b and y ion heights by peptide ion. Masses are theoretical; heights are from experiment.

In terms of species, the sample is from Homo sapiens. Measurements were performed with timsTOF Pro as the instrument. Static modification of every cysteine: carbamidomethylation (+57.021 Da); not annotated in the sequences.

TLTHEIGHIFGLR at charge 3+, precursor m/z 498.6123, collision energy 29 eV
215.139 197 b2
288.203 32 y2
345.224 165 y3
371.722 295 y6++
400.232 298 y7++
445.230 282 b8++
453.246 95 b4
456.774 225 y8++
492.293 913 y4
521.296 260 y9++
582.288 162 b5
589.825 238 y10++
605.377 999 y5
640.349 273 y11++
695.372 241 b6
742.436 511 y6
752.394 308 b7
799.457 682 y7
889.453 130 b8
912.541 247 y8
1041.584 209 y9

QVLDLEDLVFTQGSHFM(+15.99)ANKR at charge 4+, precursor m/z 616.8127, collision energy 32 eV
228.134 241 b2
303.214 103 y2
341.218 184 b3
391.703 148 y6++
417.257 148 y3
456.245 241 b4
460.232 435 y7++
488.294 136 y4
503.748 238 y8++
532.259 320 y9++
569.329 193 b5
596.288 537 y10++
635.329 148 y5
646.812 999 y11++
698.372 136 b6
720.346 643 y12++
769.880 115 y13++
782.398 172 y6
813.399 392 b7
915.457 139 b16++
919.457 229 y7
926.483 217 b8
1006.489 181 y8
1025.551 148 b9
1063.510 211 y9
1191.569 45 y10

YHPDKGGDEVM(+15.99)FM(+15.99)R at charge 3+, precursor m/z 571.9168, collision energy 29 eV
301.130 999 b2
378.177 218 b7++
469.223 92 y3
513.209 353 b4
601.271 747 y10++
616.258 487 y4
641.304 378 b5
658.784 227 y11++
707.310 697 y12++
1016.418 890 y8

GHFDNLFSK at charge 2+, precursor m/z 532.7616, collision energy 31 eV
342.156 833 b3
381.213 571 y3
571.226 511 b5
608.340 369 y5
684.310 119 b6
723.367 999 y6
870.436 595 y7

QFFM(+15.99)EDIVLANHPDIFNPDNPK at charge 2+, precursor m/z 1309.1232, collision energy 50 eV
358.208 733 y3
570.288 999 y5
684.331 234 y6
814.308 298 b6
944.484 319 y8
1156.563 595 y10

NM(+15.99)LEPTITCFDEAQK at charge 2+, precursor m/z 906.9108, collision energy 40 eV
262.086 590 b2
375.170 674 b3
475.251 493 y4
504.212 999 b4
590.278 602 y5
702.313 373 b6
815.397 337 b7
897.377 445 y7
998.425 132 y8
1309.609 662 y11

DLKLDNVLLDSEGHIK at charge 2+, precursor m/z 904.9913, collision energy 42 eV
357.213 615 b3
470.297 143 b4
583.320 143 y5
585.324 582 b5
670.352 626 y6
798.436 318 b7
898.463 527 y8
911.520 252 b8
1011.547 999 y9
1110.615 274 y10
1139.631 307 b10
1339.685 252 y12

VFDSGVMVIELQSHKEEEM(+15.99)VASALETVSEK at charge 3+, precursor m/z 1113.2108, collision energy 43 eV
449.203 603 b4
506.225 552 b5
563.304 593 y5
605.293 572 b6
640.824 687 y12++
736.333 999 b7
805.430 468 y7
835.402 312 b8
876.467 270 y8
900.453 104 b16++
963.499 229 y9
1010.481 812 y18++
1034.536 666 y10
1074.510 510 y19++
1103.014 510 b19++
1131.052 708 y20++
1152.548 239 b20++
1188.067 250 b21++
1195.573 437 y21++
1252.115 458 y22++
1280.640 250 y12
1301.649 864 y23++
1416.704 489 y25++
1488.731 770 y27++
1546.244 239 y28++

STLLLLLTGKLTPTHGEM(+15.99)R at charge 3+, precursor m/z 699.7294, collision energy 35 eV
302.171 674 b3
415.255 848 b4
508.218 418 y4
528.339 256 b5
593.306 232 y10++
621.817 709 y11++
627.905 465 b12++
641.423 848 b6
645.277 267 y5
672.340 453 y12++
728.883 906 y13++
746.325 453 y6
754.507 116 b7
785.424 743 y14++
843.378 674 y7
888.517 999 b17++
898.509 290 y16++
944.425 267 y8
955.051 825 y17++
1057.510 128 y9

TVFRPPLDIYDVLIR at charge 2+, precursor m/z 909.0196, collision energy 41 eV
500.355 783 y4
504.293 999 b4
615.382 162 y5
891.530 446 y7
926.509 878 b8
1317.684 149 b11
1416.752 162 b12

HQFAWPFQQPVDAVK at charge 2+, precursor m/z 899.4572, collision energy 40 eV
266.125 488 b2
317.218 176 y3
413.193 308 b3
432.245 203 y4
484.230 424 b4
531.314 146 y5
628.366 710 y6
670.310 999 b5
756.425 233 y7
767.362 143 b6
884.484 98 y8
914.431 45 b7
1031.552 94 y9
1042.489 94 b8
1128.605 443 y10
1170.548 146 b9
1314.684 94 y11
1385.721 150 y12
1481.696 169 b12
1532.790 101 y13

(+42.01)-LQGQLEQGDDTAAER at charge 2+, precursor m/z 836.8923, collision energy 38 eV
284.160 999 b2
304.162 480 y2
341.182 405 b3
375.199 373 y3
446.236 392 y4
469.241 538 b4
547.283 209 y5
582.325 702 b5
662.310 297 y6
711.367 348 b6
777.337 461 y7
834.359 689 y8
839.426 202 b7
896.447 386 b8
962.417 430 y9
1011.474 386 b9
1091.460 379 y10
1204.544 70 y11
1298.586 310 b12
1332.603 190 y12
1389.624 392 y13

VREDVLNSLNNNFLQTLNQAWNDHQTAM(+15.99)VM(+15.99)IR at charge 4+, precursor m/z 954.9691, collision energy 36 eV
256.177 350 b2
413.725 200 b7++
457.241 458 b8++
599.315 441 b5
627.826 325 b11++
684.847 608 b12++
712.399 516 b6
752.379 191 y6
758.381 575 b13++
767.350 691 y12++
814.923 624 b14++
826.442 400 b7
866.898 316 y14++
878.952 441 b15++
913.474 333 b8
923.920 483 y15++
980.462 591 y16++
981.486 999 y8
1026.558 100 b9
1030.986 533 y17++
1095.015 400 y18++
1151.557 458 y19++
1225.091 316 y20++
1282.113 183 y21++

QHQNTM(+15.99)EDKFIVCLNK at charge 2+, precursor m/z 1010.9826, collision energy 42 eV
261.156 240 y2
266.125 310 b2
374.240 204 y3
394.183 495 b3
534.270 999 y4
633.339 504 y5
746.423 250 y6
756.309 55 b6
893.491 301 y7
1000.379 51 b8
1128.474 227 b9